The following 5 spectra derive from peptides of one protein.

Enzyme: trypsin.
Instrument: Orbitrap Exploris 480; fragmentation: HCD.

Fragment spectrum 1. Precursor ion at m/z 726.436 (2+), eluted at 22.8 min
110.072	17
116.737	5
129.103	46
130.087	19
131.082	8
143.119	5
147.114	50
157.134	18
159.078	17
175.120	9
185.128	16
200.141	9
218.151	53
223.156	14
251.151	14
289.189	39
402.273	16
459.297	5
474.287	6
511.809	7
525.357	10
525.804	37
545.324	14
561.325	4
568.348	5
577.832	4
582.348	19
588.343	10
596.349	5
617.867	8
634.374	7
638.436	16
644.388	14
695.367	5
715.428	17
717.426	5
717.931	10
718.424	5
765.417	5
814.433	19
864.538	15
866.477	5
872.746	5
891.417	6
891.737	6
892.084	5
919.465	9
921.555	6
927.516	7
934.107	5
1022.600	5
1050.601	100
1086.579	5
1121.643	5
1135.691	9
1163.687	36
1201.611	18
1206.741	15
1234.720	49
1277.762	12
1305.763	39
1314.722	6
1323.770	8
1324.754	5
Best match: LAIARLPEGEIAAK
Match probability: 0.99
Interpreted peaks:
* 147.114 = y1 +K
* 218.151 = y2 +A
* 289.189 = y3 +A
* 402.273 = y4 +I
* 588.343 = y6 +GE
* 814.433 = y8 +PE
* 927.516 = y9 +L
* 577.832 = y11^2 +AR
* 634.374 = y12^2 +I
* 185.128 = b2 +LA
* 525.357 = b5 +IAR
* 638.436 = b6 +L
* 864.538 = b8 +PE
* 921.555 = b9 +G
* 1050.601 = b10 +E
* 525.804 = b10^2
* 1163.687 = b11 +I
* 582.348 = b11^2
* 1234.720 = b12 +A
* 617.867 = b12^2
* 1305.763 = b13 +A
* 129.103 = y1-H2O
* 130.087 = y1-NH3
* 200.141 = y2-H2O
* 157.134 = a2
* 1022.600 = a10
* 1135.691 = a11
* 1277.762 = a13
* 717.426 = precursor-H2O^2
* 717.931 = precursor-NH3^2

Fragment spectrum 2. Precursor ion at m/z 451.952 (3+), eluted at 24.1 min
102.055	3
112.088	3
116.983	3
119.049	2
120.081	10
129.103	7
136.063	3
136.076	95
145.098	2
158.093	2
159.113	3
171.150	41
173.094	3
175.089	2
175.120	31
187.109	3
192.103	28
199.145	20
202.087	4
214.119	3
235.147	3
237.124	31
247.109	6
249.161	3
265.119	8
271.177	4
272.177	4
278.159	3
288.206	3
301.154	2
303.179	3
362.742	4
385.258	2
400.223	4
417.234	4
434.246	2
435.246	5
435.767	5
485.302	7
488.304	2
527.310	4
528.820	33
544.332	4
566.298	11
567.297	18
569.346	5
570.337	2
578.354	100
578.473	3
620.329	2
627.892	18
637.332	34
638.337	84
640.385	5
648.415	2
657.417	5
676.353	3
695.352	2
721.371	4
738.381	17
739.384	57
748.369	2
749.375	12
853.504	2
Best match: VVVSVNVIGGVRR
Match probability: 0.99
Interpreted peaks:
* 175.120 = y1 +R
* 544.332 = y5
* 657.417 = y6 +I
* 435.767 = y8^2 +NV
* 485.302 = y9^2 +V
* 528.820 = y10^2 +S
* 578.354 = y11^2 +V
* 627.892 = y12^2 +V
* 199.145 = b2 +VV
* 158.093 = y1-NH3
* 527.310 = y5-NH3
* 640.385 = y6-NH3
* 853.504 = y8-NH3
* 569.346 = y11-H2O^2
* 171.150 = a2
* 214.119 = GGV internal
* 301.154 = SVN internal
* 400.223 = VSVN internal
* 112.088 = imm(R-NH3)

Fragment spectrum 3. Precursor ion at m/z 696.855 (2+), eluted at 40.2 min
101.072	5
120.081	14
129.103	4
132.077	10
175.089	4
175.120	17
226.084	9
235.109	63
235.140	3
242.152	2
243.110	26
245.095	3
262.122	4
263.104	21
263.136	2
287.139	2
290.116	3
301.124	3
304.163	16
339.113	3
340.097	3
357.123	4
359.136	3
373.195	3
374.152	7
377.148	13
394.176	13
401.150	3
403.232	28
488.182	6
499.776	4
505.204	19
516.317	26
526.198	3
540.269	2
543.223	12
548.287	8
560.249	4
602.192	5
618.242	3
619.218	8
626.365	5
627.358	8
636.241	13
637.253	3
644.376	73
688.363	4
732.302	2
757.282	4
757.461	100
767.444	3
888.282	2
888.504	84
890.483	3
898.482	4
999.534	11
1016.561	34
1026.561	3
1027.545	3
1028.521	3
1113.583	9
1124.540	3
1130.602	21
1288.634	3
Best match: DFNQMIQIVER
Match probability: 0.99
Interpreted peaks:
* 175.120 = y1 +R
* 304.163 = y2 +E
* 403.232 = y3 +V
* 516.317 = y4 +I
* 644.376 = y5 +Q
* 757.461 = y6 +I
* 888.504 = y7 +M
* 1016.561 = y8 +Q
* 1130.602 = y9 +N
* 263.104 = b2 +DF
* 377.148 = b3 +N
* 505.204 = b4 +Q
* 287.139 = y2-NH3
* 626.365 = y5-H2O
* 999.534 = y8-NH3
* 499.776 = y8-H2O^2
* 1113.583 = y9-NH3
* 245.095 = b2-H2O
* 359.136 = b3-H2O
* 488.182 = b4-NH3
* 618.242 = b5-H2O
* 619.218 = b5-NH3
* 732.302 = b6-NH3
* 235.109 = a2
* 242.152 = IQ internal
* 243.110 = NQ internal
* 262.122 = FN internal
* 373.195 = QMI internal
* 374.152 = NQM internal
* 101.072 = imm(Q)
* 120.081 = imm(F)

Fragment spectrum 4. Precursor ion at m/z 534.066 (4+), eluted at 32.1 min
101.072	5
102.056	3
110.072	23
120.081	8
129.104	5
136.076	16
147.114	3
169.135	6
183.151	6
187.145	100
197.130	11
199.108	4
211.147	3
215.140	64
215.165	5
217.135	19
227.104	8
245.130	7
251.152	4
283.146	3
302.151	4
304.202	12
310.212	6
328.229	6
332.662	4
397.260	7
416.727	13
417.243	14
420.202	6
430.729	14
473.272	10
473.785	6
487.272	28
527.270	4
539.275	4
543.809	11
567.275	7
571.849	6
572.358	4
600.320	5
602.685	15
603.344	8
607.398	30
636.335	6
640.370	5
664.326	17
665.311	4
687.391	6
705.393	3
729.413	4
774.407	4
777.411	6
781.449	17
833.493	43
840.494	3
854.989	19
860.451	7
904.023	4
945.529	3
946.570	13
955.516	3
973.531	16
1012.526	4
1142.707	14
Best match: TILPFGPQHPVLPEPLHLK
Match probability: 0.99
Interpreted peaks:
* 147.114 = y1 +K
* 397.260 = y3 +HL
* 607.398 = y5 +PL
* 304.202 = y5^2
* 833.493 = y7 +PE
* 417.243 = y7^2
* 946.570 = y8 +L
* 473.785 = y8^2
* 1142.707 = y10 +PV
* 571.849 = y10^2
* 640.370 = y11^2 +H
* 781.449 = y14^2 +GPQ
* 854.989 = y15^2 +F
* 602.685 = y16^3 +P
* 215.140 = b2 +TI
* 328.229 = b3 +L
* 572.358 = b5 +PF
* 129.104 = y1-H2O
* 197.130 = b2-H2O
* 310.212 = b3-H2O
* 973.531 = b9-H2O
* 487.272 = b9-H2O^2
* 187.145 = a2
* 183.151 = LP-CO internal
* 199.108 = PE-CO internal
* 211.147 = LP internal
* 217.135 = PF-CO internal
* 227.104 = PE internal
* 245.130 = PF internal
* 251.152 = LH internal
* 302.151 = PFG internal
* 420.202 = GPQH internal
* 664.326 = PFGPQH internal
* 687.391 = PEPLHL internal
* 101.072 = imm(Q)
* 102.056 = imm(E)
* 110.072 = imm(H)
* 120.081 = imm(F)

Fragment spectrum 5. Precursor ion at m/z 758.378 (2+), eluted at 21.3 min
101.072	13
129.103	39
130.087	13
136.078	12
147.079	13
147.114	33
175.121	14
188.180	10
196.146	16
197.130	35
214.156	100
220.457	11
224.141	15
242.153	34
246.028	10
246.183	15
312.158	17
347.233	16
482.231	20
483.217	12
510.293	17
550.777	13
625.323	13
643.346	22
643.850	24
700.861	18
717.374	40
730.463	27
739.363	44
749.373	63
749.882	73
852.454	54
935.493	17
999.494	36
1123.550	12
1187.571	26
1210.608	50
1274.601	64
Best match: QLSSTM[+15.9949]LNDYTVK
Match probability: 0.99
Interpreted peaks:
* 147.114 = y1 +K
* 246.183 = y2 +V
* 347.233 = y3 +T
* 510.293 = y4 +Y
* 625.323 = y5 +D
* 739.363 = y6 +N
* 852.454 = y7 +L
* 999.494 = y8 +M[+15.9949]
* 550.777 = y9^2 +T
* 1187.571 = y10 +S
* 1274.601 = y11 +S
* 242.153 = b2 +QL
* 129.103 = y1-H2O
* 130.087 = y1-NH3
* 935.493 = y8-CH4SO
* 1210.608 = y11-CH4SO
* 224.141 = b2-H2O
* 312.158 = b3-NH3
* 101.072 = a1
* 214.156 = a2
* 749.373 = precursor-H2O^2
* 136.078 = imm(Y)

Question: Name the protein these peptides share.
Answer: NADH-quinone oxidoreductase subunit D (C3Y92_19015, A0A4P6HQX4, Solidesulfovibrio carbinolicus).

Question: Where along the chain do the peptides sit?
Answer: TILPFGPQHPVLPEPLHLK (4-22), DFNQMIQIVER (52-62), VVVSVNVIGGVRR (146-158), QLSSTMLNDYTVK (181-193), LAIARLPEGEIAAK (269-282).

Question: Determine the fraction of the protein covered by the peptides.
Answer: The peptides cover 70 of the 358 residues, i.e. 20%.